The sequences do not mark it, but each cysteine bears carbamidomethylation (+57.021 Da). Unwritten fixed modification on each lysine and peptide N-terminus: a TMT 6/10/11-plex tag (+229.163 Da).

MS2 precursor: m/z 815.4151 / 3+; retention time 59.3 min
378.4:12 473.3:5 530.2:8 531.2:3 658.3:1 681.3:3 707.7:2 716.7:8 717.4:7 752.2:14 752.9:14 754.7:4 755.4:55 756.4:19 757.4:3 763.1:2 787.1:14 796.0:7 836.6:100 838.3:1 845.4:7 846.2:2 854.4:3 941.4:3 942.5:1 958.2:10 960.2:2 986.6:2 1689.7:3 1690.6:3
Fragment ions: 473.3 -> y2, 530.2 -> y3, 658.3 -> y5, 755.4 -> y6, 378.4 -> y6^2, 854.4 -> y7, 941.4 -> y8, 681.3 -> b13^2, 716.7 -> b14^2, 752.2 -> b15^2, 796.0 -> b16^2, 1689.7 -> b17, 845.4 -> b17^2, 958.2 -> b20^2, 986.6 -> b21^2, 787.1 -> b16-H2O^2, 836.6 -> b17-H2O^2, 531.2 -> y3 13C, 756.4 -> y6 13C, 942.5 -> y8 13C, 1690.6 -> b17 13C
Possible sequences:
- SEGEGEAATADGGAASVPGAGPK [0.90]
Chemical formula: C96[13C]8H168N26[15N]2O39
Calculated monoisotopic mass: 2443.2233 Da
Precursor mass error: +0.1 ppm
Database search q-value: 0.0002
From protein: BRISC and BRCA1-A complex member 1 (Babam1, Q3UI43)
Location: 53-75
Precursor neutral mass: 2443.223 Da

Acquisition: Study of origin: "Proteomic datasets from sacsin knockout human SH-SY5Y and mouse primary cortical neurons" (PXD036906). The sample analysed here came from Mus musculus. Proteins were subjected to digestion with trypsin. Fragmentation type: CID. Expect fragment mass errors of up to 0.5 m/z.